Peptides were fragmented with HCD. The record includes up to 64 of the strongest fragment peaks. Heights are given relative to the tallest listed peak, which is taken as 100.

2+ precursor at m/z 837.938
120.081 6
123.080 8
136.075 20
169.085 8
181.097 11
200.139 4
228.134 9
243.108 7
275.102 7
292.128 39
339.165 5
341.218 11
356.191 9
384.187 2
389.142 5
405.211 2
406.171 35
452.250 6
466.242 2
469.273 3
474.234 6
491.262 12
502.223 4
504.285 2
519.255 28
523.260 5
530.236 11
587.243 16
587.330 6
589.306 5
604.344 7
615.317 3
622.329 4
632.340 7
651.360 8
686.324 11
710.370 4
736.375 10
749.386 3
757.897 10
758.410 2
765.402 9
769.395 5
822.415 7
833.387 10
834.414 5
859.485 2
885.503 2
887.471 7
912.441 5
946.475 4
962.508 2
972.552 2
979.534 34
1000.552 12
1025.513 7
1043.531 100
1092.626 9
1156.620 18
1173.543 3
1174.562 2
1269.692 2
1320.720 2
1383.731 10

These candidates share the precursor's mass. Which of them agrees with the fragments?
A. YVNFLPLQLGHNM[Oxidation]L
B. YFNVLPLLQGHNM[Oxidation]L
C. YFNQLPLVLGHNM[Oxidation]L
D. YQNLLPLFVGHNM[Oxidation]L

D, namely YQNLLPLFVGHNM[Oxidation]L.

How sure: very high, 99%
Ions assigned:
y4: 530.236
y6: 686.324
y7: 833.387
y8: 946.475
y9: 1043.531
y10: 1156.620
y11: 1269.692
y12: 1383.731
b2: 292.128
b3: 406.171
b4: 519.255
b5: 632.340
y4-64: 466.242
y5-64: 523.260
y6-64: 622.329
y7-64: 769.395
y9-64: 979.534
b2-17: 275.102
b3-17: 389.142
b4-17: 502.223
b5-17: 615.317
a4: 491.262
a5: 604.344
internal NL-28: 200.139
internal NL: 228.134
internal QN: 243.108
internal NLL: 341.218
internal QNL: 356.191
internal QNLL: 469.273
internal PLFVGH: 651.360
imm(F): 120.081
imm(Y): 136.075